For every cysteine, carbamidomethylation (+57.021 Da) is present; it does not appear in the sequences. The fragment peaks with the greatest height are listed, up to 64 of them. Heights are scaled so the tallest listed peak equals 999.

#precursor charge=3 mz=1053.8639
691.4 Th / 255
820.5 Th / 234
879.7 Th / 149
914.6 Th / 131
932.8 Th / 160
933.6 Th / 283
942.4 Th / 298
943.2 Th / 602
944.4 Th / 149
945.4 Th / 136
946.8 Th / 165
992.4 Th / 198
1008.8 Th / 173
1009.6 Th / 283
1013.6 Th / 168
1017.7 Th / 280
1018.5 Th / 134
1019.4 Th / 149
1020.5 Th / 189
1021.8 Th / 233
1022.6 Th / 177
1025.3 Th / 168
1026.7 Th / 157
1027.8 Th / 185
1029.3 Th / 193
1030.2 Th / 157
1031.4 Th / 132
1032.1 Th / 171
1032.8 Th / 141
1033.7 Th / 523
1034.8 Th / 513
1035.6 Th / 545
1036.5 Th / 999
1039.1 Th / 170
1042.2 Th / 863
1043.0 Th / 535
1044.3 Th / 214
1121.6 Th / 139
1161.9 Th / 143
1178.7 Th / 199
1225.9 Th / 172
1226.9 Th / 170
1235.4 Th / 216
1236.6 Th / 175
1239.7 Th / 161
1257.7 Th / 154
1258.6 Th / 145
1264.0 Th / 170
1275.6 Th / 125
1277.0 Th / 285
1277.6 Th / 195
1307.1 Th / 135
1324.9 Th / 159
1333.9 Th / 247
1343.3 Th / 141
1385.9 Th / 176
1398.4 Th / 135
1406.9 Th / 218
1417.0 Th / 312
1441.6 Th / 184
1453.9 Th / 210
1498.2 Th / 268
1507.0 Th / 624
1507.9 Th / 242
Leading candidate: DLVFLTDGTITVQQYN[+0.9840]TAGTSLEGSASEIK
Confidence in the match: 30%
Competing matches: DLVFLTDGTITVQQYNTAGTSLEGSASEIK picked at isotope +1 (20%); DLVFLTDGTITVQQ[+0.9840]YNTAGTSLEGSASEIK (20%); DLVFLTDGTITVQ[+0.9840]QYNTAGTSLEGSASEIK (15%)
Source protein: Outer surface protein B (ospB, P17739) | Taxon: Borreliella burgdorferi
Labelled peaks, taking the likeliest candidate:
691.4 y7
820.5 y8
933.6 y9
943.2 y18²⁺
1020.5 y10
1121.6 y11
1178.7 y12 or y23²⁺
1235.4 b23²⁺
1257.7 b12-H2O
1258.6 b12-H2O M+1
1264.0 b24²⁺
1275.6 b12
1307.1 b25²⁺
1417.0 y27²⁺
1507.0 b29²⁺

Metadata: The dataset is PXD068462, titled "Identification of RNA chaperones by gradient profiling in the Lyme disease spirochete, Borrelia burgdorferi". Organism(s): Borreliella burgdorferi. Recorded for this sample: run type: fraction series; strain: B31-5A4; material: cell lysate; medium: BSK-II medium; extract: glycerol gradient 10-40% fraction; fraction: fraction 1. The protein sample was treated with trypsin for digestion. The peptide ions were fragmented by CID; the mass spectrometer was LTQ Orbitrap Velos. The fragment scans are low resolution (about ±0.5 m/z).